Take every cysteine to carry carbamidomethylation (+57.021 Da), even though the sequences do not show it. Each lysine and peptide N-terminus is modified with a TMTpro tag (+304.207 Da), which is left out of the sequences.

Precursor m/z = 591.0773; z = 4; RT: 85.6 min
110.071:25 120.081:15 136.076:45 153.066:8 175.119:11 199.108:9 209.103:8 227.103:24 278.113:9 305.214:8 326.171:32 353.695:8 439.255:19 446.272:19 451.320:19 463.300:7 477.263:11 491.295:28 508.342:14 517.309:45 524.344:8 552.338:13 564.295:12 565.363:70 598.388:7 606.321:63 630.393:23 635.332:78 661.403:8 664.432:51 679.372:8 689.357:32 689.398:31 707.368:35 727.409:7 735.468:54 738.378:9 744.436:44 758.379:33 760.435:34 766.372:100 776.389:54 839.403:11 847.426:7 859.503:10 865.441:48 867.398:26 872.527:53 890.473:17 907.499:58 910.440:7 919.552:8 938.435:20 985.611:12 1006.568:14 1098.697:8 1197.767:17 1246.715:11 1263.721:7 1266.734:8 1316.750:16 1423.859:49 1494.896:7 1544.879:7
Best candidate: WDTCAPEVILHAVGGK
How sure: 0.99
Competing matches: none found
PTMs: only the fixed ones
Formula: C94[13C]14H171N23[15N]4O29S
Calculated monoisotopic mass: 2360.2808 Da
Matched intensity: 46%
Order not fixed by the main ion series: P6-E7
Peak assignments: immonium H 110.071; intact tag 305.214; int PEV 326.171; int PEVI 439.255; y_1 451.320; a_1 463.300; b_1 491.295; y_2 508.342; int PEVIL 552.338; y_3 565.363; b_2 606.321; y_4 664.432; a_3 679.372; b_3-H2O 689.357; int PEVILH 689.398; b_3 707.368; y_5 735.468; a_4 839.403; b_4 867.398; y_6 872.527; a_5 910.440; b_5 938.435; y_7 985.611; y_8 1098.697; y_9 1197.767; y_11 1423.859; y_12 1494.896

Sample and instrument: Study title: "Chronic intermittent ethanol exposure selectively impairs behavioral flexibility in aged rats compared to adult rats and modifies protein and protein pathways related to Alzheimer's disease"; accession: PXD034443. Sample source (organism): Rattus norvegicus. Recorded for this sample: material: hippocampus; time: aged (70 weeks old at start); tmt mix: ethanol gavage and water gavage rats; fraction: 10. The proteins underwent trypsin digestion. Instrument = Q Exactive HF.